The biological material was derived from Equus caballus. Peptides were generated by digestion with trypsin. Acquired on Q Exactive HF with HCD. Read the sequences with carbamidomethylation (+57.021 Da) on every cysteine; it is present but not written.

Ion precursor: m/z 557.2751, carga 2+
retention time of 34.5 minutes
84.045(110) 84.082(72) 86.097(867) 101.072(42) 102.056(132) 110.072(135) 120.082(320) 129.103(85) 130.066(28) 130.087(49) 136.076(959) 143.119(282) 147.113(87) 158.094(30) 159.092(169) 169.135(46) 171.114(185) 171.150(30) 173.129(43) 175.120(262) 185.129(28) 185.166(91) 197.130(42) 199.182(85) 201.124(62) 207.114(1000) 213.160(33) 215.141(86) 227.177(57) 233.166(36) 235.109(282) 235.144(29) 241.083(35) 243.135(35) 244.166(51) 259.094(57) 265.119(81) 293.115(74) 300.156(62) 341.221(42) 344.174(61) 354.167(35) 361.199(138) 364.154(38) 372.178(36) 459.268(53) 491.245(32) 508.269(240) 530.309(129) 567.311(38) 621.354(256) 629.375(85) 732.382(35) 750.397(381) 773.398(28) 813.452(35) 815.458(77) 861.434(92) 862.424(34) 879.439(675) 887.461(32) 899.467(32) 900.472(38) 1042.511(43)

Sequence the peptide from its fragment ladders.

The 2+ precursor ion, m/z 557.2751, has neutral mass 1112.536 Da.

Beginning at water plus a proton (19.018), read the y ions from the C-terminus:
y1 175.120: +156.102 = R
y2 361.199: +186.079 = W
y3 508.269: +147.070 = F
y4 621.354: +113.085 = L/I
y5 750.397: +129.043 = E
y6 879.439: +129.042 = E
y7 1042.511: +163.072 = Y
End of the y ladder to MH+: 71.03 = A

From the N-terminus, the b series, with one proton (1.007) as its origin:
b2 235.109: +234.102 = a gap that may be A + Y, or F + S, or H + P (this step gives no order)
b3 364.154: +129.045 = E

The matching sequence is AYEELFWR, which has a calculated mass of 1112.529 Da. The steps do not tell L from I, so the letters chosen there are not shown by the ladders.

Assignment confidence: confident, 99%
Ion assignments:
imm. E-H2O	84.045
imm. L/I	86.097
imm. E	102.056
imm. F	120.082
imm. Y	136.076
y(1)-NH3	158.094
imm. W	159.092
y(1)	175.120
a(2)	207.114
internal EL-CO	215.141
b(2)	235.109
internal EE-H2O	241.083
internal EL	243.135
internal EE	259.094
internal YE-CO	265.119
internal YE	293.115
y(2)-NH3	344.174
internal EEL-H2O	354.167
y(2)	361.199
b(3)	364.154
internal EEL	372.178
y(3)-NH3	491.245
y(3)	508.269
y(4)	621.354
y(5)-H2O	732.382
y(5)	750.397
y(6)-H2O	861.434
y(6)	879.439
y(7)	1042.511